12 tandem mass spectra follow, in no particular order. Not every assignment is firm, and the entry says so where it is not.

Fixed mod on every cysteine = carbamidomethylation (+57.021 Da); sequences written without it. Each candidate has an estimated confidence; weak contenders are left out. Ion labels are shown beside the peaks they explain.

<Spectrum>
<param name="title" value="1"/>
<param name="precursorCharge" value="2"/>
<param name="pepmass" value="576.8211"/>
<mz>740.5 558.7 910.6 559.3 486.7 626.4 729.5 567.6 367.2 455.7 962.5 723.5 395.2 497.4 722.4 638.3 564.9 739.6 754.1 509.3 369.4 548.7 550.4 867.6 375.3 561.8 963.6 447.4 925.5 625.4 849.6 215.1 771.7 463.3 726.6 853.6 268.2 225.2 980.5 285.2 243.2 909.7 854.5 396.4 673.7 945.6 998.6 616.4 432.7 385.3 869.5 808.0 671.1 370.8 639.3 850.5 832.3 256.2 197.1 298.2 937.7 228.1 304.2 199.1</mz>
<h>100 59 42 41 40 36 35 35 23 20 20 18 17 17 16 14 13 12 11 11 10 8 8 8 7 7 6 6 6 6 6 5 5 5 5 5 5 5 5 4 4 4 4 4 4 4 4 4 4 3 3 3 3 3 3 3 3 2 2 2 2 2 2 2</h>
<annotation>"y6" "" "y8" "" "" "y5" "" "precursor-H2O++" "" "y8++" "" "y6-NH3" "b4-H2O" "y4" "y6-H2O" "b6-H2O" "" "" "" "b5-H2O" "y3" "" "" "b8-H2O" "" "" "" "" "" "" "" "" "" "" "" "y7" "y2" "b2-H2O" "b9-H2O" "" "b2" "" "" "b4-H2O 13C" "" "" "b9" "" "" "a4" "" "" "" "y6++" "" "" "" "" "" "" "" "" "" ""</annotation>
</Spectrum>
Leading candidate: ELGLNEQTIK[Label:13C(6)15N(2)] (confident, 99%)
Elemental formula: C43[13C]6H85N11[15N]2O18
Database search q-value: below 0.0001
Measured neutral mass: 1151.628 Da

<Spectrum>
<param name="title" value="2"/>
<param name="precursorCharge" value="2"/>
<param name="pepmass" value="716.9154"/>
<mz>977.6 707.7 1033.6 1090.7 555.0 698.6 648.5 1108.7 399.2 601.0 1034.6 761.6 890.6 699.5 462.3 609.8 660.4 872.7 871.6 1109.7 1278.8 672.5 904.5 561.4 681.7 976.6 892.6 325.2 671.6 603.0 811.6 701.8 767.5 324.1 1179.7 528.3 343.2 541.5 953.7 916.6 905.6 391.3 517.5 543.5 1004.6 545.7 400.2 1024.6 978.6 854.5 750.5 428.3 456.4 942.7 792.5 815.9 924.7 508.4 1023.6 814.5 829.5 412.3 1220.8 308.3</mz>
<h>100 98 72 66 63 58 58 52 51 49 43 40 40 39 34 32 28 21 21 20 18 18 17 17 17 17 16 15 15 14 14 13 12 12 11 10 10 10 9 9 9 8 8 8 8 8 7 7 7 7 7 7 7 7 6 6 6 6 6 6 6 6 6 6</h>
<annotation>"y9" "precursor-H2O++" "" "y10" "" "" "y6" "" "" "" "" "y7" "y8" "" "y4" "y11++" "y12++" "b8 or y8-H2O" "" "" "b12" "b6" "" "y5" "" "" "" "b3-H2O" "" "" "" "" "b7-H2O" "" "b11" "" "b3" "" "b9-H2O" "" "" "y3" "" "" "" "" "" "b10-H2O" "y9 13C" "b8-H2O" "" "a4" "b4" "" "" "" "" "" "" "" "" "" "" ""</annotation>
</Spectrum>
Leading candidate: LTQLSEISVAHVK[Label:13C(6)15N(2)] (confident, 99%)
Elemental formula: C57[13C]6H109N15[15N]2O20
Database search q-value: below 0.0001
Measured neutral mass: 1431.816 Da

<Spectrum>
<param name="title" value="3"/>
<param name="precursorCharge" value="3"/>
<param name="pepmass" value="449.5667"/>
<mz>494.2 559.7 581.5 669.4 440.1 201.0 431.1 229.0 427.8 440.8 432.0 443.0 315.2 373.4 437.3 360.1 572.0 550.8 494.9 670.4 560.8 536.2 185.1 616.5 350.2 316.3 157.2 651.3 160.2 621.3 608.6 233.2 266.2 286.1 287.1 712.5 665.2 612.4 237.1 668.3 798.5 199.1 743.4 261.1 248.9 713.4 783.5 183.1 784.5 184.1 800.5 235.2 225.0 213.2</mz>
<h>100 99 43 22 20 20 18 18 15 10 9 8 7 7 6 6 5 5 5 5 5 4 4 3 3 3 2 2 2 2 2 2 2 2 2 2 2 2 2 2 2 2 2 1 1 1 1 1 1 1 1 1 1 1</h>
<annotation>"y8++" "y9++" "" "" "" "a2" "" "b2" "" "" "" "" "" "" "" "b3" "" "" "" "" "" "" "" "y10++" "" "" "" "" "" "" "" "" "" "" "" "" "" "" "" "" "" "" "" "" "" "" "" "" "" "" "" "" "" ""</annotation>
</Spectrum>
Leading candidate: DLMPENLHEIK[Label:13C(6)15N(2)] (possible, 50%)
Measured neutral mass: 1345.678 Da

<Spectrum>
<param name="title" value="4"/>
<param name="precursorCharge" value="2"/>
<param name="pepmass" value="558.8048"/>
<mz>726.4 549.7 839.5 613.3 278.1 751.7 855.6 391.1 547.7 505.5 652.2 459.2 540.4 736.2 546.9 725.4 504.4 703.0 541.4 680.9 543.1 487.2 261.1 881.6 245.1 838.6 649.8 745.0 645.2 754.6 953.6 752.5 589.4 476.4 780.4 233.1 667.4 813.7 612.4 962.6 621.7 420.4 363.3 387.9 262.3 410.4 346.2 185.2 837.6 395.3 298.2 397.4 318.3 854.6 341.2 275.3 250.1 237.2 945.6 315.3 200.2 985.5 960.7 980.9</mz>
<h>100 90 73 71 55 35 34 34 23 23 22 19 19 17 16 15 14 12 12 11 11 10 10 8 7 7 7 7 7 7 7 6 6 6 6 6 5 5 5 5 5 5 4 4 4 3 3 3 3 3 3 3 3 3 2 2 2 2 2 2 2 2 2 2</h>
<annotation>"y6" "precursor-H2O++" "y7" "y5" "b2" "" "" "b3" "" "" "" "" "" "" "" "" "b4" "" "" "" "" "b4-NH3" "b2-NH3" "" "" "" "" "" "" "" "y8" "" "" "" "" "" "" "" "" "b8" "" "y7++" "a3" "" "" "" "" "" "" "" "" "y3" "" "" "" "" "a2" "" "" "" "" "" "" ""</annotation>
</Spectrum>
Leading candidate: YNIISEIEK[Label:13C(6)15N(2)] (confident, 99%)
Elemental formula: C44[13C]6H81N9[15N]2O17
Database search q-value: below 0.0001
Measured neutral mass: 1115.595 Da

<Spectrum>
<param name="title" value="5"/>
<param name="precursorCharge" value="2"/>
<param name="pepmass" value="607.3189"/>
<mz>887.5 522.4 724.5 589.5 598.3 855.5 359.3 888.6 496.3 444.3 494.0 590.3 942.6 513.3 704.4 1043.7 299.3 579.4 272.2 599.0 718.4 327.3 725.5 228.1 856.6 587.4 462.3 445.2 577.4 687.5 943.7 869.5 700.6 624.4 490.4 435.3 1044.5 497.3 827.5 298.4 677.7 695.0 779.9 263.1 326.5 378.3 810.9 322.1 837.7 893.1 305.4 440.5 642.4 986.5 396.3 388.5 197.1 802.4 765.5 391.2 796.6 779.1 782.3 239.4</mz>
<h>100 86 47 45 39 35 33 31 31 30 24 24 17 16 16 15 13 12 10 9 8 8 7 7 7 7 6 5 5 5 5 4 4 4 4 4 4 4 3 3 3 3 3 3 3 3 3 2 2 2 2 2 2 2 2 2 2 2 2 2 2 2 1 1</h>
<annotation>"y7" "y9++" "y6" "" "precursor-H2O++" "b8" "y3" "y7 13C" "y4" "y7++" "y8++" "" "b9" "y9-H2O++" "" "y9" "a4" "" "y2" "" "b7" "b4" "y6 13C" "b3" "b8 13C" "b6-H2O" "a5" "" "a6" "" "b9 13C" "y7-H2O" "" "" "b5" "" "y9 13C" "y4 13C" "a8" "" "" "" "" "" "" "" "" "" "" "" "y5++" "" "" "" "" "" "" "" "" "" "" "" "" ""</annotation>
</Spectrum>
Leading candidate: GLGVYDIHSPR (confident, 99%)
Elemental formula: C54H84N16O16
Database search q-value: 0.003
Measured neutral mass: 1212.623 Da

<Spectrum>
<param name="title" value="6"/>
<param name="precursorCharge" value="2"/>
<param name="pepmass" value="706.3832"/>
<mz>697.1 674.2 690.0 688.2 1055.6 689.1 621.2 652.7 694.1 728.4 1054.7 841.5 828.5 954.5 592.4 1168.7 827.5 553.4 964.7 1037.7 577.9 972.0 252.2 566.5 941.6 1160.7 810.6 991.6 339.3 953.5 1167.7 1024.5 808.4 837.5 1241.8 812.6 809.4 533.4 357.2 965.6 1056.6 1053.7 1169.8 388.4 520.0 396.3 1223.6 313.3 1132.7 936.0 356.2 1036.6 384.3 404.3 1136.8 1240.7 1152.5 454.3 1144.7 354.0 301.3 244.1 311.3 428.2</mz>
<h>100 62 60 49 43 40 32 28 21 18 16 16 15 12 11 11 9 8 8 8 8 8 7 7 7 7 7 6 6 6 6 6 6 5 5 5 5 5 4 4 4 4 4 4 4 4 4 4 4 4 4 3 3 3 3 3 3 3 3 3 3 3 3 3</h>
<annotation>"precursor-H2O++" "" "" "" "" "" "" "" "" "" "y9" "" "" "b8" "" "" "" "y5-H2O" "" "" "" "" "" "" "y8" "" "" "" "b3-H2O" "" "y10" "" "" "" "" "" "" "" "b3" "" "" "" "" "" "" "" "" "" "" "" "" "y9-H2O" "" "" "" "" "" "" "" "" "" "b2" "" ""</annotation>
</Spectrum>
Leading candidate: NEILEQINPNVK picked at isotope +1 (unlikely, 20%); or RSIFSVFQDRR picked at isotope +1 (unlikely, 15%)
The fragments do not clearly separate these candidates.
Measured neutral mass: 1410.752 Da (M+1 peak)

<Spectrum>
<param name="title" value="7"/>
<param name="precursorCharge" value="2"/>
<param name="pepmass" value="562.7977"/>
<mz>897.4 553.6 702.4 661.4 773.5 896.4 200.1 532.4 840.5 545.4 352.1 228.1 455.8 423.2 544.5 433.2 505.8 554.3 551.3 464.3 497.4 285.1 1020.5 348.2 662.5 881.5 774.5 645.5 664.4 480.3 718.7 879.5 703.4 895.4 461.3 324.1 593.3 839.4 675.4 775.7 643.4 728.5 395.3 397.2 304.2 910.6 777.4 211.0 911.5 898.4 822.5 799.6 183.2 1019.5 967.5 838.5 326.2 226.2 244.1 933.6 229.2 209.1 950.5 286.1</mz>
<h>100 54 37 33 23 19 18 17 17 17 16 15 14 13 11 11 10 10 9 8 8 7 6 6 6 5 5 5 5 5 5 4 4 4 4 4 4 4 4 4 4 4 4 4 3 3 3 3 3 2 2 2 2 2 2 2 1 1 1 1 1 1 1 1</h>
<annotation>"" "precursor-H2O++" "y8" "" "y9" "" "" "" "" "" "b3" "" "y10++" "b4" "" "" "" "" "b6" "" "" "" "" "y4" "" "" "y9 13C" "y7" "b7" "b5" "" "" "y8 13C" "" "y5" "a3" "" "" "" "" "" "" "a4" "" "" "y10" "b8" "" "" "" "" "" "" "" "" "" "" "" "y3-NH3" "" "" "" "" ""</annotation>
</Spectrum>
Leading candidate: [Delta:H(2)C(2)]-MGHAGAIISGGK (probable, 85%)
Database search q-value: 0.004
Measured neutral mass: 1123.581 Da

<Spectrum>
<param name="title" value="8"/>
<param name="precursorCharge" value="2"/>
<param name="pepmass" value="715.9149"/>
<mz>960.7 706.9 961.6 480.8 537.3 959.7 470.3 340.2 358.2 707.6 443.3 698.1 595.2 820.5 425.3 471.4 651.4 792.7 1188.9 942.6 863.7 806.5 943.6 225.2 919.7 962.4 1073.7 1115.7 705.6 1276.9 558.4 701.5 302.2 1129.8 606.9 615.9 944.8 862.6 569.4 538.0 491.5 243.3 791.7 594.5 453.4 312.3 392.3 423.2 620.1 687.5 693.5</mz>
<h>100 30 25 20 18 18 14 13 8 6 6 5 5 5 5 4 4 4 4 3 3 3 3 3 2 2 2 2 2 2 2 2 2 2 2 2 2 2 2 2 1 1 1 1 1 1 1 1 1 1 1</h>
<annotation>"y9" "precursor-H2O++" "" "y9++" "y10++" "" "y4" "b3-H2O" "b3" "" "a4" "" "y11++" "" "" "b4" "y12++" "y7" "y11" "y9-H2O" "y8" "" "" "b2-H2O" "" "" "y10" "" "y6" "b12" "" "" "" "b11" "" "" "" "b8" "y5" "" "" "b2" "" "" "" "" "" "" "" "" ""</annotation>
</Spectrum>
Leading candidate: EIDIPASK[Label:13C(6)15N(2)]VPAFK[Label:13C(6)15N(2)] (confident, 99%)
Elemental formula: C54[13C]12H107N11[15N]4O19
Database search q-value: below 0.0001
Measured neutral mass: 1429.815 Da

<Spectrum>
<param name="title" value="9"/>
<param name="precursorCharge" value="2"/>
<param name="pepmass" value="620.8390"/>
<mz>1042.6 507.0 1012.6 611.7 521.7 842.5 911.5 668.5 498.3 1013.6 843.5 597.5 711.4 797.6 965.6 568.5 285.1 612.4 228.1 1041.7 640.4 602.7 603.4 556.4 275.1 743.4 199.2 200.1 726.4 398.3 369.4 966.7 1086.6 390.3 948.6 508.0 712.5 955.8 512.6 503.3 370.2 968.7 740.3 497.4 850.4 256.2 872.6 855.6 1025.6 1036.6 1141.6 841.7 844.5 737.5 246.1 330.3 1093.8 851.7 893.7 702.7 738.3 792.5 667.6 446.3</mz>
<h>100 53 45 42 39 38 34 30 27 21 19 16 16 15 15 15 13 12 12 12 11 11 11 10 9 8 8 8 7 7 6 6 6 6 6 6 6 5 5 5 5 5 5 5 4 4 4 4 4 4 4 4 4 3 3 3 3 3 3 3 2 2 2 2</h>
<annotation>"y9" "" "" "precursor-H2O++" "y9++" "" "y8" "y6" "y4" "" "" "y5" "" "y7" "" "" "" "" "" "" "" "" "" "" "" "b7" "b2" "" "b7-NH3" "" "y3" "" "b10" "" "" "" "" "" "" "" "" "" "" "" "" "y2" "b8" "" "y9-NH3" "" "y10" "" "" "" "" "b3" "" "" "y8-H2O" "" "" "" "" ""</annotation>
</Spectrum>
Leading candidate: VVMNEAVELTK[Label:13C(6)15N(2)] (confident, 99%)
Elemental formula: C47[13C]6H93N11[15N]2O18S
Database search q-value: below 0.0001
Measured neutral mass: 1239.663 Da

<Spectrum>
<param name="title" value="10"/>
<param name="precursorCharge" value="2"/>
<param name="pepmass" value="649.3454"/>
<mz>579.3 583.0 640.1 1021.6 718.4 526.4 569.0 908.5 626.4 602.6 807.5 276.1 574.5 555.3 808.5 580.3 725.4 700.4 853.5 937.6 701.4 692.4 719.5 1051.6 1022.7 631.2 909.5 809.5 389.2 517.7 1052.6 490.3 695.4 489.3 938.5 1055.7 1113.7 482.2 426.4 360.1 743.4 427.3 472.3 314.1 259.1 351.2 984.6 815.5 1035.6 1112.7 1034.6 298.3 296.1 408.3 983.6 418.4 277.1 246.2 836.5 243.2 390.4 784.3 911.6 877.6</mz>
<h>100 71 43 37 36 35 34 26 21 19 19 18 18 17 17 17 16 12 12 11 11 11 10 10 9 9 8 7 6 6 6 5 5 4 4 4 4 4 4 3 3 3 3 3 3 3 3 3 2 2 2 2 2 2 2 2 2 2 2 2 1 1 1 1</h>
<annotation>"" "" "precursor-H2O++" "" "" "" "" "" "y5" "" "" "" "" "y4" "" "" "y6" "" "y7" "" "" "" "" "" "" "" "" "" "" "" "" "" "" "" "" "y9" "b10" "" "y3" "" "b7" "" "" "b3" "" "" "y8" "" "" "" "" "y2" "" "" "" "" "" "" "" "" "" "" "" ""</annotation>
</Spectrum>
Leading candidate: ELAMQVAEQLR[Label:13C(6)15N(4)] (probable, 90%)
Elemental formula: C48[13C]6H94N12[15N]4O18S
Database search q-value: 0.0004
Measured neutral mass: 1296.676 Da

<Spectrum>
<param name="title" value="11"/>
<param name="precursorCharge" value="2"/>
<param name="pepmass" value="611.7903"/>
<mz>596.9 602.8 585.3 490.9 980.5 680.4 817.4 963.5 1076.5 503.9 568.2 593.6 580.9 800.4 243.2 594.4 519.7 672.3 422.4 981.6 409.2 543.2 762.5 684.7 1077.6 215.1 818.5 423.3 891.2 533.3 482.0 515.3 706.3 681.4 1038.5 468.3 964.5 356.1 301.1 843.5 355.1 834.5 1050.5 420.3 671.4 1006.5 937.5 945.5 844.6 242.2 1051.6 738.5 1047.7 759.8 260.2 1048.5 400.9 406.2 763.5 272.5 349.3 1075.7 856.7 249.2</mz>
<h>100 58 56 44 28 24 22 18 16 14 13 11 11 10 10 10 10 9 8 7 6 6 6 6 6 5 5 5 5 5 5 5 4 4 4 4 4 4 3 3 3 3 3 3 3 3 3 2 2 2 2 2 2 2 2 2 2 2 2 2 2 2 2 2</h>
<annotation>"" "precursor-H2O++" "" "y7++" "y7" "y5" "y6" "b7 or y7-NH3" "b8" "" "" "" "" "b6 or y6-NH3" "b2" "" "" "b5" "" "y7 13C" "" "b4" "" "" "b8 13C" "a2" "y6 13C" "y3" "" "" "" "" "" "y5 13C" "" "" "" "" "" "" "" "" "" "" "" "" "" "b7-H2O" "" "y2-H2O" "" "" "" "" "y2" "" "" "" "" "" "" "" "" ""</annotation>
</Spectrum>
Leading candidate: [Delta:H(2)C(2)]-SEYHEQYLK (possible, 40%)
Measured neutral mass: 1221.566 Da

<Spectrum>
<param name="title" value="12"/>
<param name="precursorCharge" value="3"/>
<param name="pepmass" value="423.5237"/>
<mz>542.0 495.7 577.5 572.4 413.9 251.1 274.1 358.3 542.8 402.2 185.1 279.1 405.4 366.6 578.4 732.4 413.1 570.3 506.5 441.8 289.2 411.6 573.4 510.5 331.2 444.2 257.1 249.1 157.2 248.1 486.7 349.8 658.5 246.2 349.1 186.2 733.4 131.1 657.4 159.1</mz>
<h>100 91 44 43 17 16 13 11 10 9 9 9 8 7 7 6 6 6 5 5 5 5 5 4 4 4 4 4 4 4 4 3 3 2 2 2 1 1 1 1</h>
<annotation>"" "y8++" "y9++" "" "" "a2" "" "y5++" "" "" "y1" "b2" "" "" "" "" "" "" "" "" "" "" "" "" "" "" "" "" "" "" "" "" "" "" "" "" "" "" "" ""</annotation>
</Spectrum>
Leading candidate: DYFGAHTYER[Label:13C(6)15N(4)] (confident, 98%)
Elemental formula: C51[13C]6H75N11[15N]4O18
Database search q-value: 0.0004
Measured neutral mass: 1267.549 Da

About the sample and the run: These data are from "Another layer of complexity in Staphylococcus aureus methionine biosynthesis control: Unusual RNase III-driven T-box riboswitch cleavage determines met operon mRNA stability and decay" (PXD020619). The sample material stems from Staphylococcus aureus subsp. aureus str. Newman. Proteolysis was carried out with trypsin. Expect fragment mass errors of up to 0.5 m/z.